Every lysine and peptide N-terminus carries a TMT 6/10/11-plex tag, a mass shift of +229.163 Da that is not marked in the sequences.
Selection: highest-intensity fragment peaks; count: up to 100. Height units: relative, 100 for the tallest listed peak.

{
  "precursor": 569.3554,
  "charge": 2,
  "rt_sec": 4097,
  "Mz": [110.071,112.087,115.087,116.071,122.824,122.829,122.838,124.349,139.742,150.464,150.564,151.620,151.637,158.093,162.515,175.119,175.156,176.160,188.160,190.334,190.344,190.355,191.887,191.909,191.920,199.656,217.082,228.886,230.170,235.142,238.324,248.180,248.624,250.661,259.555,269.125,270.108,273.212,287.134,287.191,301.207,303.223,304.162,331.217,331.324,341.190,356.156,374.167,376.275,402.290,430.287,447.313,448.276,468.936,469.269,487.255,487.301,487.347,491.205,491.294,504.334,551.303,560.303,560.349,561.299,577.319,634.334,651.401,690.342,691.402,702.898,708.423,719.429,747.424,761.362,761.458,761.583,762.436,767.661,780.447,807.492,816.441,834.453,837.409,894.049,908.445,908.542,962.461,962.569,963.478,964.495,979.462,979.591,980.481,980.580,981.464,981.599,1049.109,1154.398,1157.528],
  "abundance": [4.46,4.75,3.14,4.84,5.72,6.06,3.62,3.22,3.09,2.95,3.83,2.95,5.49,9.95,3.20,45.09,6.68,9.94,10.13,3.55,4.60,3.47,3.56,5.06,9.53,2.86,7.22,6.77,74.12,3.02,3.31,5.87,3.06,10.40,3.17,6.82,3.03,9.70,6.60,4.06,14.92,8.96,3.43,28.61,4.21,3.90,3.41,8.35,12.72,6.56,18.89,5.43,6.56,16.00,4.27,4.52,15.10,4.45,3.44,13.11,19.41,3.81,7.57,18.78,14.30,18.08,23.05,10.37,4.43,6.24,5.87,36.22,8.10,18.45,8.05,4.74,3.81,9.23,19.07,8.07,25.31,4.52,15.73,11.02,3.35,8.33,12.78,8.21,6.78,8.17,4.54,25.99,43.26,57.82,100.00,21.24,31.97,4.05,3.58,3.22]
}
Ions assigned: [(376.28, "y1 +K"), (447.31, "y2 +A"), (504.33, "y3 +G"), (651.40, "y4 +F"), (708.42, "y5 +G"), (807.49, "y6 +V"), (331.22, "b1 +T"), (430.29, "b2 +V"), (691.40, "b5 +GFG"), (762.44, "b6 +A"), (303.22, "a1"), (402.29, "a2"), (560.35, "prec-H2O++"), (230.17, "tag ion")]
Suggested sequence: TVGFGAK (confidence 0.99)
Theoretical neutral mass: 1136.6959 Da
Mass error: +0.3 ppm
Share of listed intensity explained: 24%
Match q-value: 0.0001
Probable second peptide in the scan: AFEGLSER, 2+, precursor 569.31. Ions: y1 175.12, y2 304.16, b2 448.28, y5 561.30, b3 577.32, y6 690.34, b5 747.42, b6 834.45, y7 837.41

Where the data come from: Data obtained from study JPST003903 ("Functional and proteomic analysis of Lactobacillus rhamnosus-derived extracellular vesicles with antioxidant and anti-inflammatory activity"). Biological source: Lacticaseibacillus rhamnosus. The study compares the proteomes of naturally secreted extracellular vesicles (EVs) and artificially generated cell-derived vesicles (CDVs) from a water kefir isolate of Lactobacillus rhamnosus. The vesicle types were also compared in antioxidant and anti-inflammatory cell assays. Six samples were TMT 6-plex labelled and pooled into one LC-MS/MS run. Sample details: strain: BS-Pro-8 (KCTC 15876BP); material: bacterial vesicles (extracellular vesicles and cell-derived vesicles, pooled); method: TMT 6-plex, nano-LC C18, Orbitrap Exploris 480; tmt channels: extracellular vesicles and cell-derived vesicles. Proteolysis: trypsin. Ions fragmented via HCD.